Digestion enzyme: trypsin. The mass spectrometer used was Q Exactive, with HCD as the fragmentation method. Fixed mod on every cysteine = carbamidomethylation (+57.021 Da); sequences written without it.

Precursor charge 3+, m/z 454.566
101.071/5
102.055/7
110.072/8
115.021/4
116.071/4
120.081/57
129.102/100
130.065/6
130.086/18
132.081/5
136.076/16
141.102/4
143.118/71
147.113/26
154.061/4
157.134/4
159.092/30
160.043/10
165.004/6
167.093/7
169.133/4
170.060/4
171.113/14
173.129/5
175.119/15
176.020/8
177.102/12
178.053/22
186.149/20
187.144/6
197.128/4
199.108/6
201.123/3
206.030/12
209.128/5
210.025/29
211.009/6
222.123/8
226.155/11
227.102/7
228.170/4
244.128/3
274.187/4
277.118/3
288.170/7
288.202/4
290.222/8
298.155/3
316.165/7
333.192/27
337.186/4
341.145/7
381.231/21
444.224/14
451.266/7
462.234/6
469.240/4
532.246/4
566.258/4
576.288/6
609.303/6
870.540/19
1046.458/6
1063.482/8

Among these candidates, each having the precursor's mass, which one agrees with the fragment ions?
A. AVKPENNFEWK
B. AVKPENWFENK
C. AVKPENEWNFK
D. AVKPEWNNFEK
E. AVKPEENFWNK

A = AVKPENNFEWK. Matched fragment ions of the b and y series: 7 for A, 4 for B, 4 for C, 4 for D and 4 for E.

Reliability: almost certain
What each peak is: y1-H2O 129.102, a2 143.118, immonium F 120.081, immonium W 159.092, y2 333.192, y1 147.113, y1-NH3 130.086, y3-H2O 444.224, b2 171.113, y8 1063.482, y2-NH3 316.165, internal PEN 341.145, immonium E 102.055, y4 609.303, y8-NH3 1046.458, y3 462.234, internal KPEN 469.240, y8²⁺ 532.246, b3-H2O²⁺ 141.102